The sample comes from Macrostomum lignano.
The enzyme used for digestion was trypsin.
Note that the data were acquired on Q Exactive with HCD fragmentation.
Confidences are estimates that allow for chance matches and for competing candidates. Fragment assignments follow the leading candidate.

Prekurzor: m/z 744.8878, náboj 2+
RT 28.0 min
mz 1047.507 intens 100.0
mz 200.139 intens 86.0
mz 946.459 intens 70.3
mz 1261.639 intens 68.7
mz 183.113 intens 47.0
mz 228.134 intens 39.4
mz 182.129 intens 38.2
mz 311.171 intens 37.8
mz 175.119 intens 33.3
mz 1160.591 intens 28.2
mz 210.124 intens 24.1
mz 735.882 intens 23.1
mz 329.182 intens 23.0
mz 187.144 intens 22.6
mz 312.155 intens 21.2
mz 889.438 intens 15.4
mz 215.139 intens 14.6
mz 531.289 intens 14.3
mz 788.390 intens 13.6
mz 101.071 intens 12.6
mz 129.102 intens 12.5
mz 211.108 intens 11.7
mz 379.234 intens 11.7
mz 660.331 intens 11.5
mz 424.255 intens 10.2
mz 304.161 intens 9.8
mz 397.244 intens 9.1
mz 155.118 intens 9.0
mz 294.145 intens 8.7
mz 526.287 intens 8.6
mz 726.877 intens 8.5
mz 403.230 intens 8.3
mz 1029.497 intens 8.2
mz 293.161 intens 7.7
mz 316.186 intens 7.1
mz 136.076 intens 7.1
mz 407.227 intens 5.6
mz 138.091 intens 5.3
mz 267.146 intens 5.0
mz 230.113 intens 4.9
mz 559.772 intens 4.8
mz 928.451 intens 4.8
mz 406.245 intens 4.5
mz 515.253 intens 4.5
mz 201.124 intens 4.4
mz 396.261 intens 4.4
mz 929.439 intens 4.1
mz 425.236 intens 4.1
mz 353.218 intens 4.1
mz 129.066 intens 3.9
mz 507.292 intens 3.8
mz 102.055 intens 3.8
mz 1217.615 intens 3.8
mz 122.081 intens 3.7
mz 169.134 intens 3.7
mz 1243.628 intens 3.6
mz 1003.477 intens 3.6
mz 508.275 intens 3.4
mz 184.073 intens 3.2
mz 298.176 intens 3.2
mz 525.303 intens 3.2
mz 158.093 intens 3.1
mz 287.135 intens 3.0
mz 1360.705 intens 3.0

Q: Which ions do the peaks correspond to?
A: 101.07 (a(1)) | 102.06 (imm E) | 158.09 (y(1)-NH3) | 175.12 (y(1)) | 183.11 (int. VT-H2O) | 187.14 (int. TI-CO) | 200.14 (a(2)) | 201.12 (int. VT) | 210.12 (b(2)-H2O) | 211.11 (b(2)-NH3) | 215.14 (int. TI) | 228.13 (b(2)) | 230.11 (int. TQ) | 287.14 (y(2)-NH3) | 298.18 (int. TIT-H2O) | 304.16 (y(2)) | 311.17 (b(3)-H2O) | 312.16 (b(3)-NH3) | 316.19 (int. TIT) | 329.18 (b(3)) | 403.23 (y(3)) | 424.26 (b(4)-H2O) | 425.24 (b(4)-NH3) | 515.25 (y(9)-H2O²⁺) | 525.30 (b(5)-H2O) | 526.29 (b(5)-NH3) | 531.29 (y(4)) | 660.33 (y(5)) | 735.88 (p-H2O²⁺) | 788.39 (y(6)) | 889.44 (y(7)) | 928.45 (y(8)-H2O) | 929.44 (y(8)-NH3) | 946.46 (y(8)) | 1029.50 (y(9)-H2O) | 1047.51 (y(9)) | 1160.59 (y(10)) | 1243.63 (y(11)-H2O) | 1261.64 (y(11)) | 1360.71 (y(12))

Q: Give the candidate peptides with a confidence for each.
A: {"QVTITGTQEQVER": "confident"}

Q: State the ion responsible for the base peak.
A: The m/z 1047.507 peak is y(9), meaning the last 9 residues (TGTQEQVER), charge 1+.

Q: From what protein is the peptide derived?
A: KH domain-containing protein (A0A1I8I9T4), residues 147 to 159; the same sequence is also encoded elsewhere (other genes: 5).